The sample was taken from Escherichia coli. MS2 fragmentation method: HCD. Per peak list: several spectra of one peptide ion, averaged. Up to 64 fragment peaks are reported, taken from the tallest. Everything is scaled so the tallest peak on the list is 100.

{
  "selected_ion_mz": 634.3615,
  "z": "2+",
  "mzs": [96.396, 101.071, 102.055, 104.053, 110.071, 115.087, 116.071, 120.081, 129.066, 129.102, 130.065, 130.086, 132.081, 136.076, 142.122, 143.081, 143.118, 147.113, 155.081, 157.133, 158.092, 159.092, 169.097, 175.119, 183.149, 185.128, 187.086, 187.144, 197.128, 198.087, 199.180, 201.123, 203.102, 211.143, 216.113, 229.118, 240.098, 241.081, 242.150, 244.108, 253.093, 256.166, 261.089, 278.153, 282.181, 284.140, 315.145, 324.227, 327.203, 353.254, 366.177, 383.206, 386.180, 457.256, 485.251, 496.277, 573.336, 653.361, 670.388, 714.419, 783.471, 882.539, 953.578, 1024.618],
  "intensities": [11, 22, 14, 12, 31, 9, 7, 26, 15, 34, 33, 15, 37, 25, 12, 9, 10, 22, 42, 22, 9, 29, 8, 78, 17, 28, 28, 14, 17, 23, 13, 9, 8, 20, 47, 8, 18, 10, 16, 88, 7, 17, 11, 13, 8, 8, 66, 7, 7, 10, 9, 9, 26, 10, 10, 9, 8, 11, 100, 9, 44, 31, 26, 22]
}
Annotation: 670.388 (y6), 244.108 (b2), 175.119 (y1), 315.145 (b3), 216.113 (a2), 783.471 (y7), 155.081 (int PG), 882.539 (y8), 159.092 (Imm-W), 386.180 (b4), 953.578 (y9), 1024.618 (y10), 211.143 (int IP), 183.149 (int IP-CO), 242.150 (int AAV), 653.361 (y6-NH3), 485.251 (b5), 457.256 (a5), 115.087 (int AA-CO), 201.123 (int ID-CO), 158.092 (y1-NH3), 143.081 (int AA), 496.277 (int PGLID), 229.118 (int ID), 573.336 (y5)
Candidate: GWAAVIPGLIDR (99%)
Modifications: none | Formula: C59H94N16O15 | Share of listed intensity explained: 54% | Order not fixed by the main ion series: G1-W2, G8-D11